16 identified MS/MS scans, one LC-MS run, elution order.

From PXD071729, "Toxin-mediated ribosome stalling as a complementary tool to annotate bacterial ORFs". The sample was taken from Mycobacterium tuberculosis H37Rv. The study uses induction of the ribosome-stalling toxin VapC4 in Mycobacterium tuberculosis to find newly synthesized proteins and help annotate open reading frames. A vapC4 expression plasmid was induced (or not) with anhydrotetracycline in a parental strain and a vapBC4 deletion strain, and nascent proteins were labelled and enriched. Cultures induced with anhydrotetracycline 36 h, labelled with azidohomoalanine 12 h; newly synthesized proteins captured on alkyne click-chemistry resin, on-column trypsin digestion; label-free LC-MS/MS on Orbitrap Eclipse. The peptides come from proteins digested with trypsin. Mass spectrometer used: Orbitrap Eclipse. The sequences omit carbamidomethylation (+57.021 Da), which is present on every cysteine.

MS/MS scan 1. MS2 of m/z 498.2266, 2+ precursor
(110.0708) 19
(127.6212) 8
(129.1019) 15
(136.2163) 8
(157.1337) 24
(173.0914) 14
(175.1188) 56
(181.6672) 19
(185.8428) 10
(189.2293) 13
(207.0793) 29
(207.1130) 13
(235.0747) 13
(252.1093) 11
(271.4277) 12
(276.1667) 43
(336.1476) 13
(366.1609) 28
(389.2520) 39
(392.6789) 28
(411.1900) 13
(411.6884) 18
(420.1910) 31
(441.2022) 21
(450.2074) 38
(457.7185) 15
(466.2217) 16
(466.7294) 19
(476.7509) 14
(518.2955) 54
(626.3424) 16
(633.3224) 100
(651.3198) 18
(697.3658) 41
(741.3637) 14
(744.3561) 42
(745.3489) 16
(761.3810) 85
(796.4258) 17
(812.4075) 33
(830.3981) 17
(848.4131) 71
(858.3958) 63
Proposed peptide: M(+15.99)SQDELTR (99%)
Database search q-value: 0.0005
Peak annotations: 633.3224 (y5) | 761.3810 (y6) | 848.4131 (y7) | 175.1188 (y1) | 518.2955 (y4) | 276.1667 (y2) | 744.3561 (y6-NH3) | 389.2520 (y3) | 207.0793 (a2) | 830.3981 (y7-H2O) | 235.0747 (b2)

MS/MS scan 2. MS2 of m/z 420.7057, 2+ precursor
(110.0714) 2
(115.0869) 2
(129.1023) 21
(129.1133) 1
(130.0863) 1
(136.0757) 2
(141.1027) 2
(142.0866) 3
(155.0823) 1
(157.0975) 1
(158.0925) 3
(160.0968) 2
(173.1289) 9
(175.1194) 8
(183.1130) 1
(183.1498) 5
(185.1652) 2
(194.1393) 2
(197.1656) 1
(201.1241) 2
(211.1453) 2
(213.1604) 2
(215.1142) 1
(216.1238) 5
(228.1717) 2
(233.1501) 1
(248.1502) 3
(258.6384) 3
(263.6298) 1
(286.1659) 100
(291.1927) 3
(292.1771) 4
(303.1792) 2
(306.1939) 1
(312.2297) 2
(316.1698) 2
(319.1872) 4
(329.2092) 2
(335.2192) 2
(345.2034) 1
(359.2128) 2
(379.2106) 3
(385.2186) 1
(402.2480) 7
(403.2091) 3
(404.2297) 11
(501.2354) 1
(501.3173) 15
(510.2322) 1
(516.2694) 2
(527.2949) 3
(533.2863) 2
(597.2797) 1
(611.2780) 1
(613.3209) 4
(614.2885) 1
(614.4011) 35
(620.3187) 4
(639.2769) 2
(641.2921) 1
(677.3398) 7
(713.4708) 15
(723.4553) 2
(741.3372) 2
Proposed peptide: VGSGAFM(+15.99)R (90%)
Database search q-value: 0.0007
Peak annotations: 129.1023 (a2) | 175.1194 (y1) | 677.3398 (y7-CH4SO) | 620.3187 (y6-CH4SO) | 158.0925 (y1-NH3) | 741.3372 (y7) | 533.2863 (y5-CH4SO) | 157.0975 (b2) | 597.2797 (y5) | 129.1133 (imm. R)
Likely also present: KVIVVAGR [z=2] - 228.1717 (b2) | 303.1792 (y3) | 402.2480 (y4) | 501.3173 (y5) | 614.4011 (y6) | 713.4708 (y7)

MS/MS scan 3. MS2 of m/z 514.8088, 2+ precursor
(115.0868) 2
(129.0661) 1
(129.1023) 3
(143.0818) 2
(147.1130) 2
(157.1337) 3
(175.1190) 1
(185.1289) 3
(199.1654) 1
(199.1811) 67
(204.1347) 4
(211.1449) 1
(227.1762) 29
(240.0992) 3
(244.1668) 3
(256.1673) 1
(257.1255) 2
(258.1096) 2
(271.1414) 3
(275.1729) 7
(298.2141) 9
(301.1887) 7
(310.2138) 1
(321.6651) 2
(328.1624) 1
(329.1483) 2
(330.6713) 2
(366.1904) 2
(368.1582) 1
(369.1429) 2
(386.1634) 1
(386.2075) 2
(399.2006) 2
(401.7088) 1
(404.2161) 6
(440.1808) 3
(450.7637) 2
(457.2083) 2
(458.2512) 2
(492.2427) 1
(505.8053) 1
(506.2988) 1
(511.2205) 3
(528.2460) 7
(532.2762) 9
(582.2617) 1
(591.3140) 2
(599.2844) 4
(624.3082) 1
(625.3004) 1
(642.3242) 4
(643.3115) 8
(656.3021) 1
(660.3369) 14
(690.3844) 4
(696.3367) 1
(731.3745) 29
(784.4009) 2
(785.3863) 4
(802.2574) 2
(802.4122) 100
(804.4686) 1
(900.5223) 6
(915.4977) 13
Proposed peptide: KPLVVETSR (90%)
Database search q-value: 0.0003
Peak annotations: 900.5223 (y8) | 690.3844 (y6) | 591.3140 (y5) | 450.7637 (y8^2) | 506.2988 (p-NH3^2) | 211.1449 (b4-NH3^2) | 175.1190 (y1) | 492.2427 (y4) | 505.8053 (p-H2O^2)
Likely also present: LLAAQQEAGK [z=2] - 147.1130 (y1) | 204.1347 (y2) | 227.1762 (b2) | 275.1729 (y3) | 298.2141 (b3) | 404.2161 (y4) | 532.2762 (y5) | 660.3369 (y6) | 731.3745 (y7) | 802.4122 (y8) | 915.4977 (y9)

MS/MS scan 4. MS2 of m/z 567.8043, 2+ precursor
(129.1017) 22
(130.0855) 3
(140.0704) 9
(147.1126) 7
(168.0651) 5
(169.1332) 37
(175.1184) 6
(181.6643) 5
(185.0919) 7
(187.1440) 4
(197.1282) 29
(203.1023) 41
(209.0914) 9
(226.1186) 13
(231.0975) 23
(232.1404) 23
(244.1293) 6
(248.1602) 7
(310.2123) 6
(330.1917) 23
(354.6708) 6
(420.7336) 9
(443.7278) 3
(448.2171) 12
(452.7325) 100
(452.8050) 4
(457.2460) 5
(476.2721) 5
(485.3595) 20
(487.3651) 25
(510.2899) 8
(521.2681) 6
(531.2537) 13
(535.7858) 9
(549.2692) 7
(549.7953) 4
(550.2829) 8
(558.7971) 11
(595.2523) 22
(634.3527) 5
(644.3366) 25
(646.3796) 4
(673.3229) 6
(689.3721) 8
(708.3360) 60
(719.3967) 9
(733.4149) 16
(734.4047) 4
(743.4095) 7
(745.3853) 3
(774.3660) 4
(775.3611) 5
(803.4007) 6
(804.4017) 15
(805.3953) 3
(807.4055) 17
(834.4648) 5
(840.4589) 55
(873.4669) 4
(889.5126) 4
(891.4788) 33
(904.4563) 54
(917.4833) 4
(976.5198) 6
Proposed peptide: GTSGIDLTKDK (90%)
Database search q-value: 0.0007
Peak annotations: 644.3366 (b7) | 129.1017 (y1-H2O) | 558.7971 (p-H2O^2) | 719.3967 (y6) | 147.1126 (y1) | 976.5198 (y9) | 244.1293 (y2-H2O) | 873.4669 (b9) | 889.5126 (y8) | 130.0855 (y1-NH3) | 745.3853 (b8)
Likely also present: TEPVIM(+15.99)TDGR [z=2] - 175.1184 (y1) | 231.0975 (b2) | 232.1404 (y2) | 448.2171 (y4) | 595.2523 (y5) | 708.3360 (y6) | 807.4055 (y7) | 904.4563 (y8)

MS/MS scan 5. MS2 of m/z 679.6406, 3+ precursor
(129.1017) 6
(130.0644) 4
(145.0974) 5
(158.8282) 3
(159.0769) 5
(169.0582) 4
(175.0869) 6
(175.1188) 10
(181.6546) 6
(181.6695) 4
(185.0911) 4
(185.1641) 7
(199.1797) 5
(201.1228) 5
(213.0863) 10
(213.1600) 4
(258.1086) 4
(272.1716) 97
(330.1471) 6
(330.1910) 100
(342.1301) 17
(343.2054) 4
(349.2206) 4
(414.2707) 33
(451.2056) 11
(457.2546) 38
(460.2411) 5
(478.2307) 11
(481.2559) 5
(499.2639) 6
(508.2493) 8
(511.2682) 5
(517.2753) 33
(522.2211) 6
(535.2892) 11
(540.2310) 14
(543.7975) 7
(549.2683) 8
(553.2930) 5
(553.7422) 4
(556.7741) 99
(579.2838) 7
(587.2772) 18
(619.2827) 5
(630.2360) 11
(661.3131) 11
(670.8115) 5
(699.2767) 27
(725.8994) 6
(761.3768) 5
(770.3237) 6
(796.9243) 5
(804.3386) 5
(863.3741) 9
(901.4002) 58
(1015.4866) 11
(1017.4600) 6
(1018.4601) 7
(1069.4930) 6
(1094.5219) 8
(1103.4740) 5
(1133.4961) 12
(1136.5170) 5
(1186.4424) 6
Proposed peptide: PDEPTPPEATTPNSESDPR (90%)
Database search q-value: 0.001
Peak annotations: 272.1716 (y2) | 901.4002 (y8) | 342.1301 (b3) | 540.2310 (b5) | 630.2360 (internal PNSESD) | 451.2056 (y8^2) | 213.0863 (b2) | 175.1188 (y1) | 863.3741 (b8) | 1018.4601 (b10-H2O 13C) | 522.2211 (b5-H2O) | 1017.4600 (b10-H2O) | 804.3386 (y7) | 1136.5170 (b11) | 619.2827 (b6-H2O) | 185.0911 (a2)

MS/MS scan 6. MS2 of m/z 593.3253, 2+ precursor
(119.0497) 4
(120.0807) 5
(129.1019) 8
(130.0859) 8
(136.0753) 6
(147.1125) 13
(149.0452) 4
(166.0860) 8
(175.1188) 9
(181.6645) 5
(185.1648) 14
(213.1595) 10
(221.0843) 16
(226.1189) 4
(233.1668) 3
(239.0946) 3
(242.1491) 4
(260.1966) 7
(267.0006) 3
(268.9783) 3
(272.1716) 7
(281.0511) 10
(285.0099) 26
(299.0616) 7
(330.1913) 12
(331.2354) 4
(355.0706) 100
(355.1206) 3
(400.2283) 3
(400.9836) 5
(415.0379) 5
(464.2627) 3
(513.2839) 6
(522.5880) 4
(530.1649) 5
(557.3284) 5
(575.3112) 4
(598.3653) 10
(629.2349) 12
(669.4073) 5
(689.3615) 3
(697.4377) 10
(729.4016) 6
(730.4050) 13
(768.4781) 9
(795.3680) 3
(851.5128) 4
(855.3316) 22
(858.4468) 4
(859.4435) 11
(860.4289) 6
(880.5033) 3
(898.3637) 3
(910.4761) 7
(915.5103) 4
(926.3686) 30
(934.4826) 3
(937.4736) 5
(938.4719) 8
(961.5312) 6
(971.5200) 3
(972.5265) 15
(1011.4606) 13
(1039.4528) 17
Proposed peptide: AAQM(+15.99)AVLNVPR (90%)
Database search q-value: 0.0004
Peak annotations: 598.3653 (y5) | 697.4377 (y6) | 768.4781 (y7) | 175.1188 (y1) | 272.1716 (y2) | 851.5128 (y8-CH4SO) | 915.5103 (y8)

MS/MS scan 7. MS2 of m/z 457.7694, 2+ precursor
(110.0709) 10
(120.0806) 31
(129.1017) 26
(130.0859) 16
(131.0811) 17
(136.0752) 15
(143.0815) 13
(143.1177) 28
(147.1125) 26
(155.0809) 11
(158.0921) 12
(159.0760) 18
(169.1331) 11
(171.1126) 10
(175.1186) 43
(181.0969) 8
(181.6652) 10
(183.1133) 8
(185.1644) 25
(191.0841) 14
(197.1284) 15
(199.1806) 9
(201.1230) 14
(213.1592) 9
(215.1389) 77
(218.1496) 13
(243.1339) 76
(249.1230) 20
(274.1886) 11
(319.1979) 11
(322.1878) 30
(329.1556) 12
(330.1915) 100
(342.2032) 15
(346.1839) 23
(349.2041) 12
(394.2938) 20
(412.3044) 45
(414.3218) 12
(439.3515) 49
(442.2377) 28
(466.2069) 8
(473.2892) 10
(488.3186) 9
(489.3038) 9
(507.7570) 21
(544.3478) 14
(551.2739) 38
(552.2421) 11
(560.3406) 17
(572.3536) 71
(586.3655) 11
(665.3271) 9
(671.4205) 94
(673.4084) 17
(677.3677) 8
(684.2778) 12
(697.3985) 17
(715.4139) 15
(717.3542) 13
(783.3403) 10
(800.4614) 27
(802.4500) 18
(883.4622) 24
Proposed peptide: AGLEALGVGK (90%)
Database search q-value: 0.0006
Peak annotations: 442.2377 (b5) | 147.1125 (y1) | 129.1017 (y1-H2O) | 130.0859 (y1-NH3) | 544.3478 (y6)
Likely also present: LEVLINGR [z=2] - 175.1186 (y1) | 243.1339 (b2) | 342.2032 (b3) | 346.1839 (y3) | 572.3536 (y5) | 671.4205 (y6) | 800.4614 (y7)

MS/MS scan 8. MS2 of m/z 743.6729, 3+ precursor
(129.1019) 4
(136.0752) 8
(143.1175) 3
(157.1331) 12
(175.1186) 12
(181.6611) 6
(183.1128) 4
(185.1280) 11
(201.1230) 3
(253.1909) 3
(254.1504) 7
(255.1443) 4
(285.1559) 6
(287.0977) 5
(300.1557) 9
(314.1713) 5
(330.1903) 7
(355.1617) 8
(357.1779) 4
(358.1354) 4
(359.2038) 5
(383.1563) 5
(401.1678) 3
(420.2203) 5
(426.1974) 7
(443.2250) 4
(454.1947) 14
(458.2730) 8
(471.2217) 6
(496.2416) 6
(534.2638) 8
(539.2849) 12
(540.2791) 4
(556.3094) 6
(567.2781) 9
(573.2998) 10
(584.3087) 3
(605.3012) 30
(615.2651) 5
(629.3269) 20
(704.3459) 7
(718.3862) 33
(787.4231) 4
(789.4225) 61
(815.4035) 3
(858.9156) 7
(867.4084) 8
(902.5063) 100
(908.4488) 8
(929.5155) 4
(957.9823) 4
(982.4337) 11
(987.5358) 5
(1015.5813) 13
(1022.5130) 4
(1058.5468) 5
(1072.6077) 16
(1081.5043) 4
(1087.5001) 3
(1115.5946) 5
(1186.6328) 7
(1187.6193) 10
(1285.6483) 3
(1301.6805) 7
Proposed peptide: AGEVEYVPSSEVDYMDVSPR (90%)
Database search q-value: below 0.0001
Peak annotations: 175.1186 (y1) | 982.4337 (y8) | 573.2998 (y5) | 458.2730 (y4) | 867.4084 (y7) | 136.0752 (imm. Y) | 704.3459 (y6) | 359.2038 (y3) | 1081.5043 (y9) | 255.1443 (y2-NH3) | 357.1779 (b4)
Likely also present: LADNGILAIANTGSR [z=2] - 185.1280 (b2) | 300.1557 (b3) | 420.2203 (y4) | 471.2217 (b5) | 534.2638 (y5) | 584.3087 (b6) | 605.3012 (y6) | 718.3862 (y7) | 789.4225 (y8) | 902.5063 (y9) | 1072.6077 (y11) | 1301.6805 (y13)

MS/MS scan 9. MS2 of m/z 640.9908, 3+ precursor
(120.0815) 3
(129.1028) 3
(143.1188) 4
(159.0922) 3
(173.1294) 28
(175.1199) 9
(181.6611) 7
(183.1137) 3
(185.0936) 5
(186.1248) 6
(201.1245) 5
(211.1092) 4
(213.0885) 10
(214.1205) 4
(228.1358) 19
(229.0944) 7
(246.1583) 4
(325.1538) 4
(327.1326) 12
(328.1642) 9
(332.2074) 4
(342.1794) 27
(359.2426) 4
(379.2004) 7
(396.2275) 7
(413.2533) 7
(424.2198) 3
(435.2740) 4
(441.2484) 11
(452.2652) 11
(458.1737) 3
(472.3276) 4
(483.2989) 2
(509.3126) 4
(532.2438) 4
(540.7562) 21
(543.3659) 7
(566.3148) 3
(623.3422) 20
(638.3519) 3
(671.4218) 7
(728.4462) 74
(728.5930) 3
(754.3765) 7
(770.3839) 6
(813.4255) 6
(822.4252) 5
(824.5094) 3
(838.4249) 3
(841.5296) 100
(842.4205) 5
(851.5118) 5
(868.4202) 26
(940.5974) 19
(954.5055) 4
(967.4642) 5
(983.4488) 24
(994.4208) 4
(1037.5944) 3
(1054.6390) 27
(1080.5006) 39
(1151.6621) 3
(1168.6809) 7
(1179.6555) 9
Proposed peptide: RVLNDDGAIEEAWPAHK (90%)
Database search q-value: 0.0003
Peak annotations: 452.2652 (y4) | 770.3839 (b7) | 967.4642 (y8) | 954.5055 (b9) | 638.3519 (y5) | 159.0922 (imm. W) | 838.4249 (y7) | 120.0815 (b2-NH3^2) | 129.1028 (y1-H2O) | 483.2989 (b4)
Likely also present: INNVLGQALLAR [z=2] - 175.1199 (y1) | 228.1358 (b2) | 246.1583 (y2) | 342.1794 (b3) | 359.2426 (y3) | 441.2484 (b4) | 472.3276 (y4) | 543.3659 (y5) | 671.4218 (y6) | 728.4462 (y7) | 841.5296 (y8) | 940.5974 (y9) | 1054.6390 (y10) | 1168.6809 (y11)

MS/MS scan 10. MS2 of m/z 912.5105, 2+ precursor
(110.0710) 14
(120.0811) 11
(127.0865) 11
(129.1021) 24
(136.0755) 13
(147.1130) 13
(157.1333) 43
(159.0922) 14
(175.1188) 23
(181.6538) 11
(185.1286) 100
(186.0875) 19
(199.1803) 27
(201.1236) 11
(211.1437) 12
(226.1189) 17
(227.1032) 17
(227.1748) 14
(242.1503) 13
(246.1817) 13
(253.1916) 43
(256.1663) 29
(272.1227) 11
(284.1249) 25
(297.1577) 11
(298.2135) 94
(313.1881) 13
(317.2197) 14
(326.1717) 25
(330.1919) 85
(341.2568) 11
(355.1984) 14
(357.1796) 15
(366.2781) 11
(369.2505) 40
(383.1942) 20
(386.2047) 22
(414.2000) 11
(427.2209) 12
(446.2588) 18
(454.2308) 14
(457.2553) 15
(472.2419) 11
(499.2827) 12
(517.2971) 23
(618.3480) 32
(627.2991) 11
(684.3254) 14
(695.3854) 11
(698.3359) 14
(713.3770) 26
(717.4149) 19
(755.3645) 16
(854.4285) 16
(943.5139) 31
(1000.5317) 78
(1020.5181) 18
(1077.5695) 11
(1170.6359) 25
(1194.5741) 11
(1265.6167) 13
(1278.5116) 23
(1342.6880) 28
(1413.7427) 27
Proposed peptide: LAIIAGDGIGPEVTAEAVK (99%)
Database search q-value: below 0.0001
Peak annotations: 185.1286 (b2) | 298.2135 (b3) | 1000.5317 (y10) | 157.1333 (a2) | 369.2505 (internal AIIA) | 618.3480 (y6) | 943.5139 (y9) | 1342.6880 (y14) | 284.1249 (internal GPE) | 326.1717 (internal PEV) | 1170.6359 (y12) | 129.1021 (y1-H2O) | 517.2971 (y5) | 383.1942 (internal GPEV) | 717.4149 (y7) | 446.2588 (y4) | 357.1796 (internal IAGD) | 317.2197 (y3) | 147.1130 (y1) | 246.1817 (y2) | 242.1503 (internal IAG) | 427.2209 (internal PEVT) | 499.2827 (y5-H2O) | 627.2991 (internal PEVTAE) | 272.1227 (internal AEA)

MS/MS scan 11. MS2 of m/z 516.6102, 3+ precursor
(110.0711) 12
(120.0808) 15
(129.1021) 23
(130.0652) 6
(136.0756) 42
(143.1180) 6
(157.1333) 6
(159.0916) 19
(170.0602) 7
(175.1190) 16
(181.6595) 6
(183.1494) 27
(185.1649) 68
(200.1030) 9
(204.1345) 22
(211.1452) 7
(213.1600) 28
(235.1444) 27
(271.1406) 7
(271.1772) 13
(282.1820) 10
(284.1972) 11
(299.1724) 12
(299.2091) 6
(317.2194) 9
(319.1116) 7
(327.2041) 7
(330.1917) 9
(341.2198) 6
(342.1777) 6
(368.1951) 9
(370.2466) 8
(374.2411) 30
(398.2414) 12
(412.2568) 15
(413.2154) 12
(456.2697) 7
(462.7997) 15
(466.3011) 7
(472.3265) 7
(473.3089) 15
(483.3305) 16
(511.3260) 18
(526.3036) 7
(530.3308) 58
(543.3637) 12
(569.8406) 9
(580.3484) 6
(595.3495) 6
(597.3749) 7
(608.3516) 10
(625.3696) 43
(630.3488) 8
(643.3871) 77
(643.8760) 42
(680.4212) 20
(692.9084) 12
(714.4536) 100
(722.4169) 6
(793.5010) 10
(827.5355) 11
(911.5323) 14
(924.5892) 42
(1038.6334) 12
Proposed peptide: WTAEEHLHAIALR at M+1 (85%)
Peak annotations: 680.4212 (y6) | 159.0916 (imm. W) | 175.1190 (y1) | 271.1772 (y2-NH3) | 110.0711 (imm. H) | 543.3637 (y5) | 793.5010 (y7) | 630.3488 (y11^2) | 472.3265 (y4)
Likely also present: LVAAGVNPIALGVGIGK [z=3] - 204.1345 (y2) | 213.1600 (b2) | 284.1972 (b3) | 317.2194 (y3) | 374.2411 (y4) | 412.2568 (b5) | 473.3089 (y5) | 511.3260 (b6) | 530.3308 (y6) | 625.3696 (b7) | 714.4536 (y8) | 722.4169 (b8) | 827.5355 (y9) | 924.5892 (y10) | 1038.6334 (y11)

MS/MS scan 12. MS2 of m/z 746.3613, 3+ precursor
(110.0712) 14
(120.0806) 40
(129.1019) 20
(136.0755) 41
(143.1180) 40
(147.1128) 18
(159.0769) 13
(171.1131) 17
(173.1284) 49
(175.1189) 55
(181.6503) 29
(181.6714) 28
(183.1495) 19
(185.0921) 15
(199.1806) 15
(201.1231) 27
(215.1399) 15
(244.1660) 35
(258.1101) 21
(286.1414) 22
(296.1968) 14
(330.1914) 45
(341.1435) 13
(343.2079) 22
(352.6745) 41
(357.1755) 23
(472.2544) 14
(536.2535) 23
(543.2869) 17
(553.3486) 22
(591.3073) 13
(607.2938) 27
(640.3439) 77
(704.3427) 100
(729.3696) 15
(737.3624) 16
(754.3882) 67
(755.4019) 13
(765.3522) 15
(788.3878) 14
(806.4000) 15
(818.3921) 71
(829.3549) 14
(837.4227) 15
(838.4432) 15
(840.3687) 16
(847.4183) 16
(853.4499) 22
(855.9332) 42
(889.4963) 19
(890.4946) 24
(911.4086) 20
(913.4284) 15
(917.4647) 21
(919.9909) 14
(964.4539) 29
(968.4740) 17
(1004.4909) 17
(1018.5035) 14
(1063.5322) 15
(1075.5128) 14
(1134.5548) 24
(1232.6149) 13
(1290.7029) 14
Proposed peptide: ASSPFGQFAAVADAVNPAVM(+15.99)DR (90%)
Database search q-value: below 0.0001
Peak annotations: 704.3427 (y6) | 640.3439 (y6-CH4SO) | 818.3921 (y7) | 754.3882 (y7-CH4SO) | 175.1189 (y1) | 352.6745 (y6^2) | 120.0806 (imm. F) | 964.4539 (b10) | 607.2938 (y5) | 1134.5548 (b12) | 536.2535 (y4) | 357.1755 (internal AVAD) | 286.1414 (internal VAD) | 258.1101 (internal ADA) | 917.4647 (y8) | 543.2869 (y5-CH4SO) | 1063.5322 (b11) | 472.2544 (y4-CH4SO) | 159.0769 (b2)

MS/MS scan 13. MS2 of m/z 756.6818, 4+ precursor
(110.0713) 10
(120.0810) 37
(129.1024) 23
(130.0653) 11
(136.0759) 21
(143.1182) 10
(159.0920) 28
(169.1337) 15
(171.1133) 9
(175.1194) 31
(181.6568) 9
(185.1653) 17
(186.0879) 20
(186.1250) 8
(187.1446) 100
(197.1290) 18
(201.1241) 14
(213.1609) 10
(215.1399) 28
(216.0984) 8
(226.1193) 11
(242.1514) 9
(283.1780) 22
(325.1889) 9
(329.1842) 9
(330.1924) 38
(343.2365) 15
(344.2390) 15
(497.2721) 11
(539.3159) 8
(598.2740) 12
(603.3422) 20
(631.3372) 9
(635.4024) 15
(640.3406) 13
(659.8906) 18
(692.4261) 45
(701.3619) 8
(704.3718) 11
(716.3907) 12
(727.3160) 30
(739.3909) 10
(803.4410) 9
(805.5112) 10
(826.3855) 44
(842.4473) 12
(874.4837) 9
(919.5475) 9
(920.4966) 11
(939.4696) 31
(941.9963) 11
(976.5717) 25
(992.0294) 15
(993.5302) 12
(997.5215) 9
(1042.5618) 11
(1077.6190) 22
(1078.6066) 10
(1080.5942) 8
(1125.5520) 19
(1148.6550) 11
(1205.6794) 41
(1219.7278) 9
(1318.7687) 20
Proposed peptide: TLPGKPVTLNADASQLVIGATGNIGPHLIR (90%)
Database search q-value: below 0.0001
Peak annotations: 187.1446 (a2) | 692.4261 (y6) | 1205.6794 (y12) | 175.1194 (y1) | 215.1399 (b2) | 976.5717 (y9) | 283.1780 (internal PGK) | 1077.6190 (y10) | 603.3422 (y12^2) | 1318.7687 (y13) | 659.8906 (y13^2) | 197.1290 (b2-H2O) | 635.4024 (y5) | 1148.6550 (y11) | 110.0713 (imm. H) | 805.5112 (y7) | 631.3372 (b13-NH3^2) | 329.1842 (internal TLN) | 242.1514 (internal IGA) | 919.5475 (y8) | 539.3159 (y10^2)

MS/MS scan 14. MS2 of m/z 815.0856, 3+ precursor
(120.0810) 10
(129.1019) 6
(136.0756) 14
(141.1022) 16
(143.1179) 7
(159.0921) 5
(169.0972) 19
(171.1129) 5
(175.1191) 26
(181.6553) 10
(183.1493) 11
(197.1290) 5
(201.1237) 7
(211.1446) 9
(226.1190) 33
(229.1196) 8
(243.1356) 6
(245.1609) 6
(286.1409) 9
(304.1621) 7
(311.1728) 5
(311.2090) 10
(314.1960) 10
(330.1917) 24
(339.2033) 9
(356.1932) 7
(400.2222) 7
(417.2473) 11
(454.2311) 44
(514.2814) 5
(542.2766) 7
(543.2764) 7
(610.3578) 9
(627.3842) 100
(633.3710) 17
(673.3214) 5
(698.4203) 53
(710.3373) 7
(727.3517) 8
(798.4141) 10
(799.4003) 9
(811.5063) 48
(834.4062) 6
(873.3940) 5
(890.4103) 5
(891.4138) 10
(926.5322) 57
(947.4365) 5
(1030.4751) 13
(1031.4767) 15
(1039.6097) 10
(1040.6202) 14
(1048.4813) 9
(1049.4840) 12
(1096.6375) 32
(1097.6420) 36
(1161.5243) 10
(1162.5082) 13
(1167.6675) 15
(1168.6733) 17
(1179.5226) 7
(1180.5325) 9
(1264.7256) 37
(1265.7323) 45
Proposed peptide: LGGQWGGAYGTMPAGLDLAPILER (99%)
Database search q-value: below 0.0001
Peak annotations: 627.3842 (y5) | 926.5322 (y8) | 698.4203 (y6) | 811.5063 (y7) | 1265.7323 (y12 13C) | 454.2311 (internal PAGLD) | 1264.7256 (y12) | 1097.6420 (y10 13C) | 226.1190 (internal PAG) | 1096.6375 (y10) | 175.1191 (y1) | 169.0972 (internal PA) | 1168.6733 (y11 13C) | 141.1022 (internal PA-CO) | 1167.6675 (y11) | 1031.4767 (b11-H2O 13C) | 136.0756 (imm. Y) | 1030.4751 (b11-H2O) | 1162.5082 (b12-NH3) | 417.2473 (y3) | 183.1493 (internal PI-CO) | 314.1960 (y5^2) | 1161.5243 (b12-H2O) | 1039.6097 (y9) | 610.3578 (y5-NH3) | 1180.5325 (b12 13C) | 339.2033 (internal PAGL) | 211.1446 (internal PI) | 286.1409 (internal GLD) | 1048.4813 (b11) | 727.3517 (b8) | 229.1196 (internal LD) | 201.1237 (internal LD-CO) | 1179.5226 (b12) | 143.1179 (a2) | 356.1932 (b4) | 542.2766 (b5) | 400.2222 (y3-NH3) | 304.1621 (y2) | 243.1356 (internal LE) | 890.4103 (b9) | 947.4365 (b10) | 171.1129 (b2) | 159.0921 (imm. W) | 514.2814 (a5) | 873.3940 (b9-NH3)

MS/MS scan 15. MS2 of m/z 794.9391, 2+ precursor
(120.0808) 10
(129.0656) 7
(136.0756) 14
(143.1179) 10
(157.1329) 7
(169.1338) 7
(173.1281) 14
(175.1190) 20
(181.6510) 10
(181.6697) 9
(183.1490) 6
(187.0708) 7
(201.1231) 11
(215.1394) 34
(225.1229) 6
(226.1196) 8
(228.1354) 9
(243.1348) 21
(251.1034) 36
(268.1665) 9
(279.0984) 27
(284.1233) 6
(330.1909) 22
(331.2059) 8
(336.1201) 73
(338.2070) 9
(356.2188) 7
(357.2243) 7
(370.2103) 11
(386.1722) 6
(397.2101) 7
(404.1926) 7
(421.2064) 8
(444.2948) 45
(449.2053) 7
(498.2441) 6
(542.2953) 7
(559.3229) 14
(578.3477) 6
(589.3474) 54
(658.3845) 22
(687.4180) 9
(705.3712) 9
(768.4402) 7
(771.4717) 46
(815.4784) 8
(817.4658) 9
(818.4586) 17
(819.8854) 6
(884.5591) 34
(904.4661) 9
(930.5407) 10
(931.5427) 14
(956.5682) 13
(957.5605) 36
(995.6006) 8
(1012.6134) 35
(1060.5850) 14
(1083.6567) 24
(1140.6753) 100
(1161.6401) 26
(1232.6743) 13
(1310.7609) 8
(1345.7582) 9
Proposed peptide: DYGIGAQILVDLGVR (99%)
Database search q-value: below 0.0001
Peak annotations: 1140.6753 (y11) | 336.1201 (b3) | 771.4717 (y7) | 444.2948 (y4) | 251.1034 (a2) | 1012.6134 (y9) | 884.5591 (y8) | 279.0984 (b2) | 1083.6567 (y10) | 658.3845 (y6) | 175.1190 (y1) | 136.0756 (imm. Y) | 559.3229 (y5) | 370.2103 (internal IGAQ) | 228.1354 (internal GIG) | 995.6006 (y9-NH3) | 331.2059 (y3) | 421.2064 (a4) | 542.2953 (y5-NH3) | 449.2053 (b4) | 129.0656 (internal GA)

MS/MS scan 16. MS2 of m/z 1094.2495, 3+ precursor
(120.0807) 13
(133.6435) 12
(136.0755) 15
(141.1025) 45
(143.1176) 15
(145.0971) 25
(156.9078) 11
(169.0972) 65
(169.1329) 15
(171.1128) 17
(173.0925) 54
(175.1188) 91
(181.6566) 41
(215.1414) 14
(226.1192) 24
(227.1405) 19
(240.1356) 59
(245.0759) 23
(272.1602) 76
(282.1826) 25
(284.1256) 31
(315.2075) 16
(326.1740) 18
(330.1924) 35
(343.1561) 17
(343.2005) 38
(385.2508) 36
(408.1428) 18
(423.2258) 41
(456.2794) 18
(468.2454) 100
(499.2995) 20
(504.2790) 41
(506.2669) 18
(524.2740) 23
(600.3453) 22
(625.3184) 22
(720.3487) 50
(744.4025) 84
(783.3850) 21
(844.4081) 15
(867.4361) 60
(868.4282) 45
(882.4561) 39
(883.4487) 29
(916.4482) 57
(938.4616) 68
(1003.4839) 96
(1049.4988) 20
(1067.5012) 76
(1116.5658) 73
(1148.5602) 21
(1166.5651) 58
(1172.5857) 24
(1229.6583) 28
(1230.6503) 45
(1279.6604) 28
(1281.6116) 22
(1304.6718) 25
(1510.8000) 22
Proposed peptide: AMGLVDTQGGFLIPAALDPAILLSGDGSTNPIR (90%)
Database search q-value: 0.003
Peak annotations: 468.2454 (internal PAALD) | 1003.4839 (y10) | 175.1188 (y1) | 744.4025 (y7) | 1116.5658 (y11) | 240.1356 (internal PAA) | 916.4482 (y9) | 385.2508 (y3) | 284.1256 (internal DPA) | 1229.6583 (y12) | 282.1826 (internal IPA) | 1172.5857 (b12-H2O) | 600.3453 (y5) | 1510.8000 (y15) | 499.2995 (y4) | 326.1740 (internal LDP) | 120.0807 (imm. F)